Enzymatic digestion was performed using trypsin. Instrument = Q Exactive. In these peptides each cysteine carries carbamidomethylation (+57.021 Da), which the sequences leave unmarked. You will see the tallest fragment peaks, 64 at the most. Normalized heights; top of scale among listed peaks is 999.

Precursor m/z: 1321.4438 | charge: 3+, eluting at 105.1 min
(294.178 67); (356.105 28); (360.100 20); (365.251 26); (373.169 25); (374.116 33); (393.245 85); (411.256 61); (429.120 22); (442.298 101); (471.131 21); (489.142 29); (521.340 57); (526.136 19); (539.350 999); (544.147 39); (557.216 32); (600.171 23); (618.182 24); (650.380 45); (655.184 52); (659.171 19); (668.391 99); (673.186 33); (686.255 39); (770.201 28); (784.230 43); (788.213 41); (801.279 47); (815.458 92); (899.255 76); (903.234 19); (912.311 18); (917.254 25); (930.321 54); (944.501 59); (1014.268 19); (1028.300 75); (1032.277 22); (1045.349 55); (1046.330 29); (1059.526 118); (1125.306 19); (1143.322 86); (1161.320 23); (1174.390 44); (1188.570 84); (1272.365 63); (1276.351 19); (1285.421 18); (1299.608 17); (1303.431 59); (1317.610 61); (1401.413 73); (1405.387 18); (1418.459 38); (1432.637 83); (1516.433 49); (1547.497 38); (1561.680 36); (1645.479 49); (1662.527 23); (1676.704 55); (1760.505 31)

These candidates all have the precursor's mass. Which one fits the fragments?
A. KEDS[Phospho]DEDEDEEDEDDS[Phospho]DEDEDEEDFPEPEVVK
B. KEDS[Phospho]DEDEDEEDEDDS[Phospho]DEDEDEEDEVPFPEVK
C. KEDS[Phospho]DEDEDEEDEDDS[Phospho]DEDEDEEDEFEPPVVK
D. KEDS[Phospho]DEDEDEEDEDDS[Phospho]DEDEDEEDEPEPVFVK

The answer is C. The b and y ions that match come to 18 for A, 19 for B, 22 for C and 20 for D.

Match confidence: high
Assignments: y4 442.30, y5 539.35, y6 668.39, y7 815.46, y8 944.50, y9 1059.53, y10 1188.57, y11 1317.61, y12 1432.64, y13 1561.68, y14 1676.70, b3 373.17, b5 655.18, b6 784.23, b7 899.26, b8 1028.30, b9 1143.32, b10 1272.37, b11 1401.41, b12 1516.43, b13 1645.48, b14 1760.51, y6-H2O 650.38, y11-H2O 1299.61, b5-H3PO4 557.22, b6-H3PO4 686.26, b7-H3PO4 801.28, b8-H3PO4 930.32, b9-H3PO4 1045.35, b9-H2O 1125.31, b10-H3PO4 1174.39, b11-H3PO4 1303.43, b12-H3PO4 1418.46, b13-H3PO4 1547.50, b14-H3PO4 1662.53, internal PPV 294.18, internal EDE-H2O 356.11, internal DED 360.10, internal EDE 374.12, internal PPVV 393.25, internal DEDE 489.14